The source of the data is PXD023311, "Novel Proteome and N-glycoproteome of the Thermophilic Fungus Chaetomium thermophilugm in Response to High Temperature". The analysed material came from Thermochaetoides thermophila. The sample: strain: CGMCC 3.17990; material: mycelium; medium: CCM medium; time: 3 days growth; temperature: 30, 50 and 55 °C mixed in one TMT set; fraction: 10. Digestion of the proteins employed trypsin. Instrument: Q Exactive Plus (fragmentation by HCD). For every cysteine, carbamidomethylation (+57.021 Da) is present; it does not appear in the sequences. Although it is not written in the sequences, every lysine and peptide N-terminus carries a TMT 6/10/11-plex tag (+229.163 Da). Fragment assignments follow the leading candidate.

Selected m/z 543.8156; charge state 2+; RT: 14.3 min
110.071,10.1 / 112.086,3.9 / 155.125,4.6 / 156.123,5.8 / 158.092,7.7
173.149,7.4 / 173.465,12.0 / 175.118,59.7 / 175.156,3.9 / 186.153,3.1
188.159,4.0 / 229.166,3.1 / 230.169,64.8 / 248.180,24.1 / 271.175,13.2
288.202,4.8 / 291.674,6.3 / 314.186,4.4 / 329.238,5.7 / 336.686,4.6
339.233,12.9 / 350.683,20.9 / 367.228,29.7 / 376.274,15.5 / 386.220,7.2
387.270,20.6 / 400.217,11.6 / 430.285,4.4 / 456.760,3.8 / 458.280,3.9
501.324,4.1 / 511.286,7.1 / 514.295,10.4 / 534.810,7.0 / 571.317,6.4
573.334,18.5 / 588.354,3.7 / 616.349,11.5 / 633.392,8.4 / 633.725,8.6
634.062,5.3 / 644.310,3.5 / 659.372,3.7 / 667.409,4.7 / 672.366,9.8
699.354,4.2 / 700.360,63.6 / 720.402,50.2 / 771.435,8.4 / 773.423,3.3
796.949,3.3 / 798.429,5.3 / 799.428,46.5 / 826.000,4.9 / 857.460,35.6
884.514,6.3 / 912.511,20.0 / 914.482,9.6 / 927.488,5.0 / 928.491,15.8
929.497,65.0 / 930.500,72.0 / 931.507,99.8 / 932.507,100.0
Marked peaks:
175.118,y1 +R
288.202,y2 +L
387.270,y3 +V
573.334,y5 +GE
720.402,y6 +F
367.228,b1 +H
514.295,b2 +F
571.317,b3 +G
700.360,b4 +E
350.683,b4 2+
799.428,b5 +V
400.217,b5 2+
912.511,b6 +L
456.760,b6 2+
158.092,y1-NH3
271.175,y2-NH3
339.233,a1
672.366,a4
771.435,a5
884.514,a6
534.810,precursor-H2O 2+
110.071,Imm-H
112.086,Imm-R-NH3
230.169,tag ion
Top hit: HFGEVLR (confidence 99%)
PTMs: only the fixed ones; Formula: C47[13C]4H80N13[15N]O12; Backbone bonds with an ion: 6 of 6; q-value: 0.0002; Neutral mass: 1085.617 Da